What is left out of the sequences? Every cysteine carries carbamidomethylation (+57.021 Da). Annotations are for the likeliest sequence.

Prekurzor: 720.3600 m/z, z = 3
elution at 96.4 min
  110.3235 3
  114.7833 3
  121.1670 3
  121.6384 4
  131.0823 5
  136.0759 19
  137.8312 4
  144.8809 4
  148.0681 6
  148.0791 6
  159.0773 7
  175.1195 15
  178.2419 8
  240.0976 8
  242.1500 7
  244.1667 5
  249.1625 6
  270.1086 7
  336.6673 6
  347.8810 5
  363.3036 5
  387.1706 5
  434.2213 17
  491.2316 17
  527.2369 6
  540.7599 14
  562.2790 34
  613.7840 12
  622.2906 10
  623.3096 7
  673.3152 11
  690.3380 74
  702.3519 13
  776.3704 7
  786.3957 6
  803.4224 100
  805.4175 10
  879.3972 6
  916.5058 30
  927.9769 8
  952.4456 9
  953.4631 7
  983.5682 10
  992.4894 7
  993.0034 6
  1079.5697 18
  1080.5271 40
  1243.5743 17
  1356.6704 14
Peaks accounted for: y1 (175.1195), y3 (434.2213), y4 (562.2790), y5 (690.3380), y6 (803.4224), y7 (916.5058), y8 (1079.5697), b2 (159.0773), b9 (952.4456), b10++ (540.7599), b11 (1243.5743), b11++ (622.2906), b12 (1356.6704), y5-NH3 (673.3152), y6-NH3 (786.3957), y15-NH3++ (927.9769), y16-NH3++ (992.4894), b3-H2O (270.1086), b7-H2O (776.3704), b11-NH3++ (613.7840), a2 (131.0823), int(QI) (242.1500), imm. Y (136.0759)
Best hit: GTEQQIHSAQYLLQQCVR (very strong, 99%)
Elemental formula: C91H147N29O30S
Monoisotopic mass: 2158.0589 Da
Cleavages seen: 9 of 17
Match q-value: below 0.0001
Protein: Heterogeneous nuclear ribonucleoprotein K homolog (hrpk-1, P91277)
Protein positions: 367-384
Order not fixed by the main ion series: G1-T2, E3-A9, C16-V17

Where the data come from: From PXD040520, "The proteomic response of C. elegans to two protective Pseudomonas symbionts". Material from Caenorhabditis elegans was analysed. Sample details: material: whole body; genotype: wild type; treatment: Escherichia coli OP50 (control); time: 12 h post L4 (young adult); medium: peptone-free medium plates. Proteins were cut into peptides with trypsin. Instrument = Orbitrap Fusion Lumos; fragmentation = HCD.